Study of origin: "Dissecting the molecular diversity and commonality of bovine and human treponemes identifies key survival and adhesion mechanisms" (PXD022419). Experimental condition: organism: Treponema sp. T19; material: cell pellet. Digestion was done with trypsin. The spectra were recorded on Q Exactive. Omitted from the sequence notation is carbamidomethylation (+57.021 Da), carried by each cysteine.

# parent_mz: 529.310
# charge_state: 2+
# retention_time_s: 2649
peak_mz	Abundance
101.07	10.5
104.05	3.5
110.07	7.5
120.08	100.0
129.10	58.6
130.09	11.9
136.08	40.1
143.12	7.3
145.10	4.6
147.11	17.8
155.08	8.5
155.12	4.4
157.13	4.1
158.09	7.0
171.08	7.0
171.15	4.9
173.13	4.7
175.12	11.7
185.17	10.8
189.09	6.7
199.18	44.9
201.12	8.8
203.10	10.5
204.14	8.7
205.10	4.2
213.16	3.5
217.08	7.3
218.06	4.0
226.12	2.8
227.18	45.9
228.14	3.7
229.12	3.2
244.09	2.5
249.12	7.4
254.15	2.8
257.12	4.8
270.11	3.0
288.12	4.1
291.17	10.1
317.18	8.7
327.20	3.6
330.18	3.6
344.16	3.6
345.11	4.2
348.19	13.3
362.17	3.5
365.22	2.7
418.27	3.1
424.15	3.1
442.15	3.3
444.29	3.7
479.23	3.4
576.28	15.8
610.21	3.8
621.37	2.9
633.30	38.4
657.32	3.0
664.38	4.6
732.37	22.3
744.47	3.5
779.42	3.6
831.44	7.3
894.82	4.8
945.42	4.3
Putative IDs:
1. ILVVGPMGSGK: 99%
Modifications: none
Chemical formula: C47H84N12O13S
Calculated mass: 1056.6002 Da
Bonds covered: 9 of 10
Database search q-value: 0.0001
Protein match: Thymidine kinase (HMPREF9195_00108, A0AA87NPE2)
Protein positions: 40-50
Neutral mass: 1056.605 Da
Order taken from the database: none
Fragment annotation:
104.05  M immonium
129.10  y1-H2O
130.09  y1-NH3
147.11  y1
199.18  a2
204.14  y2
227.18  b2
254.15  int(VGP)
291.17  y3
330.18  y4-H2O
348.19  y4
479.23  y5
576.28  y6
633.30  y7
732.37  y8
831.44  y9